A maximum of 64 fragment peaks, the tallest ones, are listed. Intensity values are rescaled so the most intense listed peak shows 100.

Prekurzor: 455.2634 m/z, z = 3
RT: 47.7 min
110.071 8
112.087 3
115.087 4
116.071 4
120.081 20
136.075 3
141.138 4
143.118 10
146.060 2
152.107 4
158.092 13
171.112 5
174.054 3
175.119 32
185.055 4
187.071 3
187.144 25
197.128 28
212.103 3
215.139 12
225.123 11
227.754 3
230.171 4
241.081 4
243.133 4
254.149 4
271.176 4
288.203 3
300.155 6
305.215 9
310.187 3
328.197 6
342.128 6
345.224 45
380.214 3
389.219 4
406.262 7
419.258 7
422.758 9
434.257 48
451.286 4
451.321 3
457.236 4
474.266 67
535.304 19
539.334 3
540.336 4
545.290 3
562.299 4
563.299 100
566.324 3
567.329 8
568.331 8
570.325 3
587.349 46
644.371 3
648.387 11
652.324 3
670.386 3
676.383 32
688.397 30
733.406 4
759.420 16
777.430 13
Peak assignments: y1 +R 175.119, y2 +I 288.203, y3 +G 345.224, y4 +E 474.266, y5 +L 587.349, y6 +T 688.397, b1 +[TMTpro]-E 434.257, b2 +E 563.299, b3 +L 676.383, b4 +T 777.430, y1-NH3 158.092, y2-NH3 271.176, y3-NH3 328.197, y4-NH3 457.236, y5-NH3 570.325, y6-H2O 670.386, b2-H2O 545.290, b4-H2O 759.420, a1 406.262, a2 535.304, a3 648.387, int GI-CO 143.118, int GI 171.112, int EG 187.071, int LT-CO 187.144, int LT-H2O 197.128, int LT 215.139, int EL-H2O 225.123, int EL 243.133, int LEG 300.155, immonium R-NH3 112.087, intact tag 305.215
Peptide call: [TMTpro]-EELTLEGIR (confidence 99%)
Mods: a TMTpro tag on the N-terminus; Elemental formula: C53[13C]7H103N13[15N]2O20; Mass error: +0.3 ppm; Matched intensity: 80%; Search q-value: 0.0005; Protein: Eukaryotic initiation factor 4A-I (EIF4A1, P60842); Taxon: Homo sapiens; Precursor neutral mass: 1362.768 Da

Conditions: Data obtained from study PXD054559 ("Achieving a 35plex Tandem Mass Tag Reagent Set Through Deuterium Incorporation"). The sample is from Homo sapiens. Sample details: material: cells. Proteins were proteolysed with trypsin. The method of fragmentation was HCD.